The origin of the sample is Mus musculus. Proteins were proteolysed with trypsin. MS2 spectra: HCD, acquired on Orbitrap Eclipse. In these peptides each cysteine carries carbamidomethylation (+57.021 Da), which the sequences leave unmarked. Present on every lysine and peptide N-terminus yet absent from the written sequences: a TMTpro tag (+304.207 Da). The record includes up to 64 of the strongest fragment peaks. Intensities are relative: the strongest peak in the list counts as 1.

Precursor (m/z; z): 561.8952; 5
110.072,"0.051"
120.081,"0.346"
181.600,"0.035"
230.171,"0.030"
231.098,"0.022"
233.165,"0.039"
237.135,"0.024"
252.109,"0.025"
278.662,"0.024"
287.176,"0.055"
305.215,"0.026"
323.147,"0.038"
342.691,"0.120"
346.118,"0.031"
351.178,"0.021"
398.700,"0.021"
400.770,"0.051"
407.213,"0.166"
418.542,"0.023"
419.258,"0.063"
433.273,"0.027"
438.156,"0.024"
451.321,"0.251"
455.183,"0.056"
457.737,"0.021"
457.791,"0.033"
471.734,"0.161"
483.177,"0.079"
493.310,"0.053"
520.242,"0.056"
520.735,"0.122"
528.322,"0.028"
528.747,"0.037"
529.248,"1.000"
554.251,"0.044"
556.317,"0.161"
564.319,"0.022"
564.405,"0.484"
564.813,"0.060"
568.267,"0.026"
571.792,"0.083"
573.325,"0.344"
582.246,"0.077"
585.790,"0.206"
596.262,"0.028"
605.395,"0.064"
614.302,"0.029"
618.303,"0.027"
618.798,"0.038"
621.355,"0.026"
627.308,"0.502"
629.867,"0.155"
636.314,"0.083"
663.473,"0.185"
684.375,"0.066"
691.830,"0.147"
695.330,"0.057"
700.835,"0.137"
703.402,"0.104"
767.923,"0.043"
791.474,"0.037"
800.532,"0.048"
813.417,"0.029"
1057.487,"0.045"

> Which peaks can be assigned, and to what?
451.321 -> y1 +K; 564.405 -> y2 +L; 663.473 -> y3 +V; 800.532 -> y4 +H; 400.770 -> y4++; 457.791 -> y5++ +N; 493.310 -> y6++ +A; 573.325 -> y7++ +C; 629.867 -> y8++ +L; 703.402 -> y9++ +F; 767.923 -> y10++ +E; 419.258 -> b1 +N; 556.317 -> b2 +H; 278.662 -> b2++; 684.375 -> b3 +Q; 342.691 -> b3++; 813.417 -> b4 +E; 407.213 -> b4++; 471.734 -> b5++ +E; 1057.487 -> b6 +D; 529.248 -> b6++; 585.790 -> b7++ +L; 636.314 -> b8++ +T; 700.835 -> b9++ +E; 564.813 -> y7-NH3++; 621.355 -> y8-NH3++; 398.700 -> b4-NH3++; 520.242 -> b6-H2O++; 520.735 -> b6-NH3++; 627.308 -> b8-H2O++; 691.830 -> b9-H2O++; 528.322 -> a2; 231.098 -> internal TE; 237.135 -> internal HV; 252.109 -> internal NH; 323.147 -> internal ANH; 346.118 -> internal CAN; 351.178 -> internal NHV; 483.177 -> internal CANH; 110.072 -> immonium H; 120.081 -> immonium F; 305.215 -> cleaved tag

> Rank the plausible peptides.
NHQEEDLTEFLCANHVLK
Estimated confidence: near certain
Not ruled out: none found

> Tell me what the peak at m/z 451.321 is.
m/z: 451.321 | Ion: y1 | Description: the last residue (K), charge 1+

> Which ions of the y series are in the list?
y1, y2, y3, y4, y5, y6, y7, y8, y9 and y10.